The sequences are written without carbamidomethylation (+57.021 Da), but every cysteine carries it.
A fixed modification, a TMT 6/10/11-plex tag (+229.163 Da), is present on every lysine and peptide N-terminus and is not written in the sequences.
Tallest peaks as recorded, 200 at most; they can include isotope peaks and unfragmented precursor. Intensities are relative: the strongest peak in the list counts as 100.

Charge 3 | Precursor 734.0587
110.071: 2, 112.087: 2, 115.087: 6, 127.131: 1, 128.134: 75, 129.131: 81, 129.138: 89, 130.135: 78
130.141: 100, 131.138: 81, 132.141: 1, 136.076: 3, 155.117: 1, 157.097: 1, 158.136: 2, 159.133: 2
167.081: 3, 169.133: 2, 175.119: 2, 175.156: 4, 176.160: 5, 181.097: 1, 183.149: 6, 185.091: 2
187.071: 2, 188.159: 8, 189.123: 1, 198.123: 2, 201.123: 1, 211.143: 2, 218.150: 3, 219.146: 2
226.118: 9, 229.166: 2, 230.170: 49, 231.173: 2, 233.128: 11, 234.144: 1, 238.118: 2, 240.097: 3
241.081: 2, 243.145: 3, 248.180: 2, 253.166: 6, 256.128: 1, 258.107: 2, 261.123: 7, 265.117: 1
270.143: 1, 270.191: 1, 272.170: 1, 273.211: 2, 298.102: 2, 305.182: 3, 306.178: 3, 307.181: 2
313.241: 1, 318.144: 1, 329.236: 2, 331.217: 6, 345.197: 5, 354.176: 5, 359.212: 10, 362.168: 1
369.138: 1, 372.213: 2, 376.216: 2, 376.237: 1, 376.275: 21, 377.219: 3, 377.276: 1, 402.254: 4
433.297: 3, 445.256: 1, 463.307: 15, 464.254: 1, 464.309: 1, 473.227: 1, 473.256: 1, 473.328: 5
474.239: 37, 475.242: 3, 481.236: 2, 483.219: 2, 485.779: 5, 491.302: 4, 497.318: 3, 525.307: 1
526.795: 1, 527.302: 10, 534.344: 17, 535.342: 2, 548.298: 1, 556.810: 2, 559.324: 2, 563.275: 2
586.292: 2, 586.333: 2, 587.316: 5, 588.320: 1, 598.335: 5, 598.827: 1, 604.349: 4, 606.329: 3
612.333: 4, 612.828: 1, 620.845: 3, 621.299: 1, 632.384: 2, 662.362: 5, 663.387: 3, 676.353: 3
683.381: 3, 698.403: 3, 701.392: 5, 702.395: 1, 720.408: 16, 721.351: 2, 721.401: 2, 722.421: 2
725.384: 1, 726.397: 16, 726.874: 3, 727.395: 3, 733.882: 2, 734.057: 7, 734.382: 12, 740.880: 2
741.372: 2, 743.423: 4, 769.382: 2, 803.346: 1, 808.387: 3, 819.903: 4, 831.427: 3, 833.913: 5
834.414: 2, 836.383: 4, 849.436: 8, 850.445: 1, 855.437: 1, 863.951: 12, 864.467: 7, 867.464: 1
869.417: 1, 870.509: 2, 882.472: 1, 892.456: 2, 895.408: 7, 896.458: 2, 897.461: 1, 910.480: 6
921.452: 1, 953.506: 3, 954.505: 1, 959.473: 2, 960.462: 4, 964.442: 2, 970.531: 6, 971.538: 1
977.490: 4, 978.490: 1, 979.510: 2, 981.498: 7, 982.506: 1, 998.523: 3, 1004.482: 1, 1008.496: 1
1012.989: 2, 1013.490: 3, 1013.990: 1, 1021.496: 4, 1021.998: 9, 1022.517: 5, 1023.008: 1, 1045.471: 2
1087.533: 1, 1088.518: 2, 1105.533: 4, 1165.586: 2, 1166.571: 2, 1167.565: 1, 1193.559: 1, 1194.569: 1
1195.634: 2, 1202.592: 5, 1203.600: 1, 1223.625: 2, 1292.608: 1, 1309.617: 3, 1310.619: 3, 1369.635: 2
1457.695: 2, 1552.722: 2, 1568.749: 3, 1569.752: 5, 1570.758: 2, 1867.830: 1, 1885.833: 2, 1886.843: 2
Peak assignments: tag reporter at 130.141; tag reporter at 129.138; tag reporter at 129.131; tag reporter at 131.138; tag reporter at 130.135; tag reporter at 128.134; intact tag at 230.170; b2 at 474.239; y1 at 376.275; y3 at 534.344; b4-NH3 at 726.397; y5 at 720.408; y2 at 463.307; b1 at 359.212; precursor(3+) at 734.057; a1 at 331.217; b6-NH3 at 910.480; b13(2+) at 833.913; internal PQQ at 354.176; b9(2+) at 612.333; b4 at 743.423; b4-NH3 iso1 at 727.395; y4 at 663.387; internal GEA-H2O at 240.097; b2 iso1 at 475.242; internal PQQE at 483.219; b13(2+) iso1 at 834.414; b11(2+) at 740.880; internal GEA at 258.107; intact tag iso1 at 231.173; immonium R-NH3 at 112.087; b4(2+) at 372.213; a3 at 559.324; internal PSA-H2O at 238.118; tag reporter iso1 at 132.141; y1 iso1 at 377.276; b6(2+) at 464.254; internal PSA at 256.128; y2 iso1 at 464.309; tag reporter at 127.131; b8(2+) at 548.298
Best candidate: EDLRPSAPQQEGEASK
Confidence: high, 99%
PTMs: only the fixed ones; Calculated monoisotopic mass: 2199.1537 Da; Mass error: +0.3 ppm; From protein: Gamma-synuclein (SNCG, O76070); Position in protein: 98-113; Neutral mass: 2199.154 Da

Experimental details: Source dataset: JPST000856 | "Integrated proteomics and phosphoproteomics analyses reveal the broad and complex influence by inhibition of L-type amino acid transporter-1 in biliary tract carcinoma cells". Sampled organism(s): Homo sapiens. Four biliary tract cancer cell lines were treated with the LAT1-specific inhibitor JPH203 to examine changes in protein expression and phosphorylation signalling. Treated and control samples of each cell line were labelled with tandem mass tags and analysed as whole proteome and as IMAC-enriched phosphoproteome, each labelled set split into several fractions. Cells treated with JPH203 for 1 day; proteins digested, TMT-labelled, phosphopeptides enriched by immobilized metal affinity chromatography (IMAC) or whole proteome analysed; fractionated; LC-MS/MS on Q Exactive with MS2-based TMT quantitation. Conditions of this sample: strain: KKU-213; material: biliary tract cancer cells; extract: whole proteome. Proteins were proteolysed with trypsin. Source instrument: Q Exactive.